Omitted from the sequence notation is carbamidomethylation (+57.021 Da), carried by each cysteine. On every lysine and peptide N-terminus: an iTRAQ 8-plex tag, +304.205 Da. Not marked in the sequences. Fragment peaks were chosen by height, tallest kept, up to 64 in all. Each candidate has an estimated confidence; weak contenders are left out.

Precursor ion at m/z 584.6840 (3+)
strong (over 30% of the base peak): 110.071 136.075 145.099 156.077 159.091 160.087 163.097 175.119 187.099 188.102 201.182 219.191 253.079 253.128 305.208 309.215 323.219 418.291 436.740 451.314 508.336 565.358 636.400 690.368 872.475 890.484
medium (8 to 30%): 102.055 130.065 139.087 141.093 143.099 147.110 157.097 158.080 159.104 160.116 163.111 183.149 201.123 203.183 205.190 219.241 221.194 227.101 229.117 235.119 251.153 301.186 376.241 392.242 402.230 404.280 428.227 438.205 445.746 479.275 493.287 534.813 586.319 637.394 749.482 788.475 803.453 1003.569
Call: SSPNLSILAGGK
Reliability: 99%
Mods: only the fixed ones
Chemical formula: C63[13C]14H134N20[15N]2O23
Precursor error: -5.8 ppm
Explained intensity: 28%
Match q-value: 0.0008
Precursor neutral mass: 1751.030 Da
Order not shown by the fragments: P3-N4
Fragment matches:
- b1, 392.242
- y1, 451.314
- b2, 479.275
- y2, 508.336
- y3, 565.358
- y4, 636.400
- y10++, 637.394
- b4, 690.368
- y5, 749.482
- b5, 803.453
- b6-H2O, 872.475
- b6, 890.484
- b7, 1003.569

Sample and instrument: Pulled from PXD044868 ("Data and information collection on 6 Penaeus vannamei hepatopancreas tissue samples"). Organism of origin: Penaeus vannamei. Sample conditions: material: hepatopancreas; treatment: white spot syndrome virus infection; time: 12 h post infection. Digestion was done with trypsin. Analysis was carried out on Q Exactive HF.